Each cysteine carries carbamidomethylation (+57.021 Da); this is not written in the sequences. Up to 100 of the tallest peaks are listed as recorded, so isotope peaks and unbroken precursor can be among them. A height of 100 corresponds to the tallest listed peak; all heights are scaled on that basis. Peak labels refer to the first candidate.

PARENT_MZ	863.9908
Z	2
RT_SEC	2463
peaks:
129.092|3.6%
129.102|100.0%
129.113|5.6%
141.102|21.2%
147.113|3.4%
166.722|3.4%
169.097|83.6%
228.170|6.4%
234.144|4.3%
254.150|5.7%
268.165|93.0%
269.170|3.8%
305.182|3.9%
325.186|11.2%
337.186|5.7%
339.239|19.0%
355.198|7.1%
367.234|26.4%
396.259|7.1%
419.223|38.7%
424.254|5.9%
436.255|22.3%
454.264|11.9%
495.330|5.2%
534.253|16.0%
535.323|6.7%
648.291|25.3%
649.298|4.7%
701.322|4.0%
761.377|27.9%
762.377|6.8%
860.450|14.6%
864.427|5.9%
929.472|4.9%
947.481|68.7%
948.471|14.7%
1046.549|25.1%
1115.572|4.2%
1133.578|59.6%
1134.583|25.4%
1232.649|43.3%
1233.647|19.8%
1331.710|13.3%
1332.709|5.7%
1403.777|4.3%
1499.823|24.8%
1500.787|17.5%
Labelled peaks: no assignments
First choice: not identified

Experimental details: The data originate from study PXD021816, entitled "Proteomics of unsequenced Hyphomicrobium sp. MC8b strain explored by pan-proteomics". This one is from Hyphomicrobium sp. MC8b. Experimental condition: strain: MC8b; material: cells; medium: mineral minimal medium; time: exponential phase; genome: PRJEB40967. Digestion: trypsin. MS/MS acquired on Q Exactive HF.